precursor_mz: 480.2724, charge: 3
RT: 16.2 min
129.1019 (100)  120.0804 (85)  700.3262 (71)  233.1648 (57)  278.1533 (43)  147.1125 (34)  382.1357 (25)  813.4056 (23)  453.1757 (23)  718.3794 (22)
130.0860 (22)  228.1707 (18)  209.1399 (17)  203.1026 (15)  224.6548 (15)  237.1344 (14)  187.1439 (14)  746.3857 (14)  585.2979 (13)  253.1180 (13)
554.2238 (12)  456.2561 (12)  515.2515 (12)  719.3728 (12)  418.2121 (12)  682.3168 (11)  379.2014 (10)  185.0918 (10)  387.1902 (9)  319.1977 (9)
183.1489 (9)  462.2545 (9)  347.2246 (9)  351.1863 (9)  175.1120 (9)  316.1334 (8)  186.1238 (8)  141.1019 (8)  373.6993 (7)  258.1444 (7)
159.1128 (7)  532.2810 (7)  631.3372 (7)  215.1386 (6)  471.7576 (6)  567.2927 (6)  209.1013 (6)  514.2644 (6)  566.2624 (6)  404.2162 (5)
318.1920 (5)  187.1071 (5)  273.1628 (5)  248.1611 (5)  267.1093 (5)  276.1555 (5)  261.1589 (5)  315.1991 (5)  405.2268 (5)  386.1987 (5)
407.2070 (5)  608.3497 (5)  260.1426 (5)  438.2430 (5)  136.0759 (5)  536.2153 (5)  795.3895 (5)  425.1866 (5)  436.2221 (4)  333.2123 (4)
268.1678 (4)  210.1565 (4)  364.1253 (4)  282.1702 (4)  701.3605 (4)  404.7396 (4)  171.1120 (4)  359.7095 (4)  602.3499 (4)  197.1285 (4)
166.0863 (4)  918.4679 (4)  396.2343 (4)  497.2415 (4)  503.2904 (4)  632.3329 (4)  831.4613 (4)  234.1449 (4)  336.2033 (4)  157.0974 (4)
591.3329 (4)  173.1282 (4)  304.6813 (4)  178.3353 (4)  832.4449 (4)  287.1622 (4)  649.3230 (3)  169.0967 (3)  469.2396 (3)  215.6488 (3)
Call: HVVK[Carbamidomethyl]SISVQQEK
How sure: 0.90
Modifications: carbamidomethylation on K4 | Calculated monoisotopic mass: 1437.7940 Da | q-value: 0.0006 | From protein: ATP synthase peripheral stalk subunit b, mitochondrial (Atp5pb, Q9CQQ7) | Protein's organism: Mus musculus
Peak identities: y1-H2O at 129.1019, y1-NH3 at 130.0860, y1 at 147.1125, a2 at 209.1399, b2 at 237.1344, y2-H2O at 258.1444, b4 2+ at 261.1589, y2 at 276.1555, b5 2+ at 304.6813, b3-H2O at 318.1920, b3 at 336.2033, y3-H2O at 386.1987, y3-NH3 at 387.1902, y3 at 404.2162, b7 2+ at 404.7396, y4-H2O at 514.2644, y4-NH3 at 515.2515, y4 at 532.2810, b5-NH3 at 591.3329, b5 at 608.3497, y5 at 631.3372, y6 at 718.3794, y7 at 831.4613

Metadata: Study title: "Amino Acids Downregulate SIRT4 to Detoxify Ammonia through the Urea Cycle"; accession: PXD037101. Taxonomy: Mus musculus. Experimental condition: material: liver; extract: carbamyl-lysine peptide immunoenrichment. Proteins were cut into peptides with trypsin. Peptides were fragmented with HCD and the spectra were recorded on Orbitrap Fusion Lumos.